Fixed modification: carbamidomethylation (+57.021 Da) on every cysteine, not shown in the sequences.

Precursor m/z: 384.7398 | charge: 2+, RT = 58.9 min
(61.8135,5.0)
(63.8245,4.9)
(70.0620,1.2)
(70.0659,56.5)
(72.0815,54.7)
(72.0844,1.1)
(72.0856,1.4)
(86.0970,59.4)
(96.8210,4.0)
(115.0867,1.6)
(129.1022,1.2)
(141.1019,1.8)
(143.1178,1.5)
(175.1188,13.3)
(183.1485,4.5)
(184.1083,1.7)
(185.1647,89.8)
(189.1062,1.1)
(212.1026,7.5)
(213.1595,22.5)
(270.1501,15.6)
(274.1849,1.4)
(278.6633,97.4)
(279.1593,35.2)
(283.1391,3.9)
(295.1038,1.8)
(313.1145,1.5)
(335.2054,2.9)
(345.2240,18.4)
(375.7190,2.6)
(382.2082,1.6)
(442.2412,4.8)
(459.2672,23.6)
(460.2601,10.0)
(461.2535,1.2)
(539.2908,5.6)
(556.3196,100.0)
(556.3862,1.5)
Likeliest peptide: VLPNAVR, 0.99
Modified residues: none | Chemical formula: C34H61N11O9 | Share of listed intensity explained: 87% | Bond coverage: 6 of 6
Explained peaks:
| m/z | ion |
|---|---|
| 70.07 | imm P |
| 72.08 | imm V |
| 86.10 | imm L/I |
| 175.12 | y1 |
| 184.11 | internal PN-CO |
| 185.16 | a2 |
| 212.10 | internal PN |
| 213.16 | b2 |
| 270.15 | y5-NH3(2+) |
| 274.18 | y2 |
| 278.66 | y5(2+) |
| 283.14 | internal PNA |
| 335.21 | y6(2+) |
| 345.22 | y3 |
| 382.21 | internal PNAV |
| 442.24 | y4-NH3 |
| 459.27 | y4 |
| 539.29 | y5-NH3 |
| 556.32 | y5 |

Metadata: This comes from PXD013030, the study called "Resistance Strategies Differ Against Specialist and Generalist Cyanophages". Conditions of this sample: organism: Synechococcus; treatment: uninfected. The sample was digested using trypsin. Fragmentation by HCD; spectra measured on Q Exactive.